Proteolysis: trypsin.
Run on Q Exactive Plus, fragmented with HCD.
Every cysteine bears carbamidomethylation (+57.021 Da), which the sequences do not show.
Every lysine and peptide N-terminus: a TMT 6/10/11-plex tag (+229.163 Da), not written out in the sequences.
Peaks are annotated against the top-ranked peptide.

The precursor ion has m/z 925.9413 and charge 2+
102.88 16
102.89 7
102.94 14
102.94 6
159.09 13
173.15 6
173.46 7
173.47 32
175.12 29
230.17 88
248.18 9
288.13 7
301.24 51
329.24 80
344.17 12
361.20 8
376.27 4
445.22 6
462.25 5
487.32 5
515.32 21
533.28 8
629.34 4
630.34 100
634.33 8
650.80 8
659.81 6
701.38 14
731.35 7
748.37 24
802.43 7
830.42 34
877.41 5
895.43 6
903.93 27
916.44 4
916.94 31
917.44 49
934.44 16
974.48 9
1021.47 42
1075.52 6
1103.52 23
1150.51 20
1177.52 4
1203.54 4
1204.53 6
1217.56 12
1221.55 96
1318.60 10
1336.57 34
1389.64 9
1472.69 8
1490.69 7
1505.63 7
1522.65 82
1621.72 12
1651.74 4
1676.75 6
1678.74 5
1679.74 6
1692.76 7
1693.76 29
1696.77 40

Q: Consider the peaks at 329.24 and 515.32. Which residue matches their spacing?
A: The peaks are 186.08 apart, matching tryptophan (W) with residue mass 186.08.

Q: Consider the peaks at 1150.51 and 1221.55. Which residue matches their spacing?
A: The gap is 71.04, which matches alanine (A), residue mass 71.04.

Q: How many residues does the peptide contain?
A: 14 residues in total.

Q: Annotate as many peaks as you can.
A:
630.34: b3
1221.55: y11
230.17: whole tag
1522.65: y13
329.24: b1
301.24: a1
917.44: p-H2O++ iso1
1021.47: y9
1336.57: y12
830.42: b5
916.94: p-H2O++
175.12: y1
748.37: y6
1103.52: b8
515.32: b2
1150.51: y10
934.44: y8
701.38: b4
159.09: Imm-W
1217.56: b9
344.17: y2-NH3
1318.60: b10
1389.64: b11
974.48: b7
1472.69: b12-H2O
361.20: y2
634.33: y5
533.28: y4
1490.69: b12
802.43: a5
1505.63: y13-NH3
288.13: internal TW
731.35: y6-NH3
445.22: y3-NH3
1204.53: y11-NH3
1075.52: a8
462.25: y3
877.41: y7
487.32: a2
1203.54: y11-H2O

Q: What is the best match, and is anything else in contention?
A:
- VWDAESGENTATWR | 0.99